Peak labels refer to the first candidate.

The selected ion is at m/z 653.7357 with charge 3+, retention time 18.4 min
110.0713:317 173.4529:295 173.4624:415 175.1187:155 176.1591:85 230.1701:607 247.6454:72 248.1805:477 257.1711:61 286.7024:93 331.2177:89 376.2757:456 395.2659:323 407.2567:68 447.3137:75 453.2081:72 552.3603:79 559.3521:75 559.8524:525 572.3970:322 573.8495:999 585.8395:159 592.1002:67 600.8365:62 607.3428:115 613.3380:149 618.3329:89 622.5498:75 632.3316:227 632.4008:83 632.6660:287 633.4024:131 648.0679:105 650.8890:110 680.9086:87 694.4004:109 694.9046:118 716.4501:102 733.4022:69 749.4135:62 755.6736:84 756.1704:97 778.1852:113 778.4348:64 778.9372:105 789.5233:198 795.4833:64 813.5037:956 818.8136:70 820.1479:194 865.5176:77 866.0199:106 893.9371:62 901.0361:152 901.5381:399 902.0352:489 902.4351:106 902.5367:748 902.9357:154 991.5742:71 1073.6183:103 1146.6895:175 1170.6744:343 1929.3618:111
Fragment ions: {"376.2757": "y1 +K(+229.16)", "572.3970": "y3 +PV", "286.7024": "y3++", "716.4501": "y5 +GS", "813.5037": "y6 +P", "407.2567": "y6++", "1073.6183": "y8 +PY", "1170.6744": "y9 +P", "585.8395": "y9++", "331.2177": "b1 +(+229.16)-T", "789.5233": "b3 +TK(+229.16)", "395.2659": "b3++", "1146.6895": "b6 +PPY", "573.8495": "b6++", "650.8890": "b8++ +PG", "694.4004": "b9++ +S", "230.1701": "cleaved tag", "694.9046": "b9++ iso1"}
Top candidate: (+229.16)-TTK(+229.16)PPYPGSPVK(+229.16) (99%)
Modifications: a TMT 6/10/11-plex tag on the N-terminus, a TMT 6/10/11-plex tag on K3 and a TMT 6/10/11-plex tag on K12
Chemical formula: C83[13C]12H154N17[15N]3O23
Monoisotopic mass: 1958.1809 Da
Mass error: +2.2 ppm
Explained intensity: 41%
Backbone bonds with an ion: 8 of 11
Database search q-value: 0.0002
Species: Homo sapiens
Observed mass: 1958.185 Da
Stretches of unproven order: T2-K3, P5-Y6, P10-V11

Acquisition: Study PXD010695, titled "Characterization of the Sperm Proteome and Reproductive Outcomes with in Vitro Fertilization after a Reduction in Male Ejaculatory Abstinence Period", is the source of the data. The sample originates from Homo sapiens. The protease here was trypsin. These are HCD spectra acquired on Orbitrap Fusion.